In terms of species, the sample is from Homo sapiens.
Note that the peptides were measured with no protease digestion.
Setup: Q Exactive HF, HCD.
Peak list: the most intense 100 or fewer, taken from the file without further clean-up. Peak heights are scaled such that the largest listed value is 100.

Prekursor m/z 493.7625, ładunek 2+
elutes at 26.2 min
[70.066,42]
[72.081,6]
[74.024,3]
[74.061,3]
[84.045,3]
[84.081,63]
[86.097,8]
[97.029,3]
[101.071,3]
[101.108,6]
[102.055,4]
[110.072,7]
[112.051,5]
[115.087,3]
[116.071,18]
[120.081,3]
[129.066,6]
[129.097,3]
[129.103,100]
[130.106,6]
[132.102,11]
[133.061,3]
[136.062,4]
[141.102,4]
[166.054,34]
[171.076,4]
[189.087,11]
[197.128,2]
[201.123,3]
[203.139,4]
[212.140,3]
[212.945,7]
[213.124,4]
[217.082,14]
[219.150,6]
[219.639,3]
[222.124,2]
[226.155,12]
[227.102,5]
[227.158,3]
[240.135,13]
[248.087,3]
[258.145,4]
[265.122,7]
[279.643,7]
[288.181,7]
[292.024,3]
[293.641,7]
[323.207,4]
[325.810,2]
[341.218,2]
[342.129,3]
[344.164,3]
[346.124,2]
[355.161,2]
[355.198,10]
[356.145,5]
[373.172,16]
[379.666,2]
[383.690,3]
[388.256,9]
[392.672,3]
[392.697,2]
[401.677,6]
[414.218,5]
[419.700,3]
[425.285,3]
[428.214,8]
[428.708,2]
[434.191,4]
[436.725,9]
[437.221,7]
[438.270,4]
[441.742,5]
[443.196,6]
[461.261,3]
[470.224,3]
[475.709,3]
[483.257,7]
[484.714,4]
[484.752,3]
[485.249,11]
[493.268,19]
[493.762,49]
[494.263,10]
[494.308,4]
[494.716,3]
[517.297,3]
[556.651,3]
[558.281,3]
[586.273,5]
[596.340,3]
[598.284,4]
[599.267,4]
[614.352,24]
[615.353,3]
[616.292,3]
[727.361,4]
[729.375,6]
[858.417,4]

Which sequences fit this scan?
KEDPEKGAL (prob. 99%)

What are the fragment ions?
* 132.102 = y(1)+ +L
* 203.139 = y(2)+ +A
* 388.256 = y(4)+ +KG
* 517.297 = y(5)+ +E
* 614.352 = y(6)+ +P
* 729.375 = y(7)+ +D
* 858.417 = y(8)+ +E
* 258.145 = b(2)+ +KE
* 373.172 = b(3)+ +D
* 470.224 = b(4)+ +P
* 599.267 = b(5)+ +E
* 727.361 = b(6)+ +K
* 392.697 = b(7)++ +G
* 428.214 = b(8)++ +A
* 596.340 = y(6)-H2O+
* 240.135 = b(2)-H2O+
* 355.161 = b(3)-H2O+
* 356.145 = b(3)-NH3+
* 227.102 = b(4)-NH3++
* 383.690 = b(7)-H2O++
* 419.700 = b(8)-NH3++
* 101.108 = a(1)+
* 484.752 = p-H2O++
* 485.249 = p-NH3++
* 493.762 = p++
* 342.129 = internal-EDP
* 355.198 = internal-PEK
* 483.257 = internal-PEKGA
* 70.066 = immonium P
* 84.045 = immonium E-H2O
* 84.081 = immonium K-NH3
* 86.097 = immonium L/I
* 102.055 = immonium E
* 494.263 = p++ isotope
* 615.353 = y(6)+ isotope

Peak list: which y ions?
y1, y2, y4, y5, y6, y7 and y8.

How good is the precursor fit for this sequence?
By calculation the m/z is 493.7613, which means an error of +2.5 ppm.

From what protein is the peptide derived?
A-kinase anchor protein 8-like (AKAP8L, Q9ULX6), residues 344 to 352.

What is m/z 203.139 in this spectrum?
The ion y(2)+ gives the peak at m/z 203.139; it corresponds to the last 2 residues (AL), charge 1+.